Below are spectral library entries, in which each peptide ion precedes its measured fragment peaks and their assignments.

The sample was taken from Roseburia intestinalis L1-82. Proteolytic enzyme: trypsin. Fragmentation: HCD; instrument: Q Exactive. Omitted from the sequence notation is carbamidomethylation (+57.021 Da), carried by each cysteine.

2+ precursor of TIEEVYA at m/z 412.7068
61.011 (24)
70.066 (92)
72.081 (254) (Imm-V)
74.061 (36) (a_1)
84.045 (61) (Imm-E-H2O)
84.081 (110)
86.097 (492) (Imm-L/I)
90.055 (353) (y_1)
92.137 (28)
101.071 (22)
102.055 (67) (Imm-E)
104.053 (143)
110.072 (44)
119.049 (34)
120.081 (62)
127.073 (24)
129.102 (125)
130.086 (37)
136.076 (999) (Imm-Y)
147.113 (84)
175.119 (35)
185.165 (52)
187.144 (212) (a_2)
199.180 (31)
201.123 (27)
215.139 (158) (b_2)
217.137 (31)
241.082 (33) (int. EE-H2O)
243.133 (23) (int. IE)
253.118 (79) (y_2)
259.092 (153) (int. EE)
260.197 (45)
265.118 (21)
340.150 (28) (int. EEV-H2O)
344.181 (61) (b_3)
358.160 (49) (int. EEV)
441.198 (26)
455.214 (27) (b_4-H2O)
473.223 (92) (b_4)
486.255 (22)
Match confidence: 0.98

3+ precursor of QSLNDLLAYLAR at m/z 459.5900
102.055 (88)
120.081 (110)
132.102 (220)
136.076 (557) (Imm-Y)
157.133 (97) (int. LA-CO)
158.092 (106) (y_1-NH3)
173.128 (121) (int. SL-CO)
175.119 (429) (y_1)
184.976 (73)
185.128 (98) (int. LA)
198.087 (87) (b_2-H2O)
199.180 (98) (int. LL-CO)
201.123 (126) (int. SL)
207.113 (205) (int. AY-CO)
219.134 (252)
225.043 (66)
227.175 (60) (int. LL)
229.129 (164) (y_2-NH3)
230.077 (102) (int. ND)
235.107 (165) (int. AY)
239.095 (70)
246.156 (213) (y_2)
249.159 (68)
326.135 (72)
342.213 (77) (y_3-NH3)
343.161 (127) (int. LND)
348.191 (115) (int. LAY)
359.240 (373) (y_3)
402.245 (63)
430.192 (58) (int. SLND)
522.303 (572) (y_4)
523.214 (59)
540.241 (312) (b_5-H2O)
541.227 (190) (b_5-NH3)
558.252 (270) (b_5)
572.350 (83)
593.340 (999) (y_5)
653.324 (93) (b_6-H2O)
671.333 (88) (b_6)
706.423 (283) (y_6)
Match confidence: 0.99

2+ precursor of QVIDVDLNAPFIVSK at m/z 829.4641
120.081 (120) (Imm-F)
129.102 (176) (y_1-H2O)
136.076 (91)
147.113 (108) (y_1)
155.118 (98)
182.129 (253)
183.113 (520)
187.108 (125) (int. VS)
200.139 (999) (a_2)
201.123 (98) (int. ID-CO)
210.124 (249) (b_2-H2O)
211.108 (104) (b_2-NH3)
228.134 (609) (b_2)
229.118 (374) (int. ID)
234.145 (334) (y_2)
245.128 (201) (int. PF)
249.123 (110)
323.208 (106) (b_3-H2O)
324.192 (145) (b_3-NH3)
330.129 (139) (int. DVD)
333.213 (259) (y_3)
341.218 (109) (b_3)
343.161 (96) (int. DLN)
358.212 (205) (int. PFI)
438.235 (206) (b_4-H2O)
439.217 (261) (b_4-NH3)
443.213 (94) (int. IDVD)
446.297 (105) (y_4)
456.245 (132) (b_4)
457.280 (111) (int. PFIV)
690.418 (565) (y_6)
761.455 (186) (y_7)
820.456 (88) (parent-H2O++)
875.498 (202) (y_8)
950.495 (104) (b_9-H2O)
988.582 (143) (y_9)
1103.610 (345) (y_10)
1202.679 (112) (y_11)
1317.705 (207) (y_12)
1430.789 (215) (y_13)
Match confidence: 0.99

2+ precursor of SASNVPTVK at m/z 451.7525
70.066 (116) (Imm-P)
72.081 (127) (Imm-V)
84.081 (228) (Imm-K-NH3)
86.061 (24)
86.097 (107)
87.056 (124) (Imm-N)
102.055 (19)
110.071 (33)
120.081 (27)
129.102 (198) (y_1-H2O)
130.086 (78) (y_1-NH3)
131.081 (999) (a_2)
136.076 (35)
147.113 (142) (y_1)
157.060 (19)
159.076 (424) (b_2)
175.119 (17)
181.097 (48) (int. PT-H2O)
185.055 (19)
186.123 (27)
199.107 (40) (int. PT)
201.087 (21)
202.082 (162) (int. SN)
228.097 (23) (b_3-H2O)
246.108 (27) (b_3)
246.181 (67) (y_2)
249.160 (20)
256.128 (22)
280.165 (71) (int. VPT-H2O)
298.176 (42) (int. VPT)
301.150 (47) (int. SNV)
325.114 (19)
342.139 (22) (b_4-H2O)
347.228 (45) (y_3)
357.213 (28)
426.271 (65) (y_4-H2O)
444.281 (457) (y_4)
543.349 (81) (y_5)
657.392 (58) (y_6)
744.424 (203) (y_7)
Match confidence: 0.99

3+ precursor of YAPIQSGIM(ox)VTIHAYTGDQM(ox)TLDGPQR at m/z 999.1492
207.113 (218) (a_2)
209.103 (45) (int. HA)
211.144 (275) (int. PI)
235.107 (127) (b_2)
237.134 (68)
242.150 (42) (int. IQ)
332.160 (93) (b_3)
339.202 (385) (int. PIQ)
426.234 (71) (int. PIQS)
457.252 (999) (y_4)
483.257 (46) (int. PIQSG)
572.278 (120) (y_5)
596.340 (43) (int. PIQSGI)
597.320 (63)
632.839 (46)
685.362 (45) (y_6)
786.409 (70) (y_7)
928.485 (100)
997.512 (50) (y_9-CH4SO)
1061.502 (73) (y_9)
1136.555 (49)
1169.058 (70)
1169.538 (63)
1180.071 (70) (y_22-CH4SO++)
1180.573 (139) (y_22-CH4SO++ iso1)
1203.576 (42) (b_22-H2O++)
1212.070 (89) (y_22++)
1233.553 (96) (y_11)
1235.589 (99)
1244.597 (73)
1267.586 (85) (y_23-NH3++)
1270.595 (83) (y_12-CH4SO)
1276.099 (44) (y_23++)
1334.600 (90) (y_12)
1433.665 (90) (y_13-CH4SO)
1497.664 (109) (y_13)
1504.698 (81) (y_14-CH4SO)
1568.705 (99) (y_14)
1641.761 (67) (y_15-CH4SO)
1705.755 (104) (y_15)
Match confidence: 0.99